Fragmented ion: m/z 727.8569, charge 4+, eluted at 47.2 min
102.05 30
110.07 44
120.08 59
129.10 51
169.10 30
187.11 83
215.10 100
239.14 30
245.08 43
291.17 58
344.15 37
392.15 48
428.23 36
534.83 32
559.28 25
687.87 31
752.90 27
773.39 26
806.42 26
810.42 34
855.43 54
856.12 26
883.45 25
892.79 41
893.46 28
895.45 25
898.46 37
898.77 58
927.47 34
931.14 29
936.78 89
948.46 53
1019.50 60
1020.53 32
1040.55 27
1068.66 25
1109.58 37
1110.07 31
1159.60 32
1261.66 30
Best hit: VDEFVTHNLSFDEINKAFELMHSGK with an M+1 precursor, probability 90%
PTMs: none; Theoretical neutral mass: 2906.3909 Da; Protein match: Alcohol dehydrogenase class-3 (ADH5, P11766); Neutral mass: 2907.398 Da (M+1 peak)
Assignments:
102.05 30 imm(E)
110.07 44 imm(H)
120.08 59 imm(F)
129.10 51 y1-H2O
169.10 30 ?
187.11 83 a2
215.10 100 b2
239.14 30 ?
245.08 43 internal DE
291.17 58 y3
344.15 37 b3
392.15 48 internal DEF
428.23 36 y4
534.83 32 ?
559.28 25 ?
687.87 31 y12^2
752.90 27 ?
773.39 26 y20^3
806.42 26 ?
810.42 34 ?
855.43 54 y22^3
856.12 26 ?
883.45 25 ?
892.79 41 ?
893.46 28 ?
895.45 25 ?
898.46 37 ?
898.77 58 ?
927.47 34 ?
931.14 29 ?
936.78 89 y24^3
948.46 53 y8
1019.50 60 y9
1020.53 32 ?
1040.55 27 ?
1068.66 25 ?
1109.58 37 ?
1110.07 31 ?
1159.60 32 ?
1261.66 30 ?

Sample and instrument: In terms of species, the sample is from Homo sapiens. Digested with trypsin. Fragmentation type: HCD.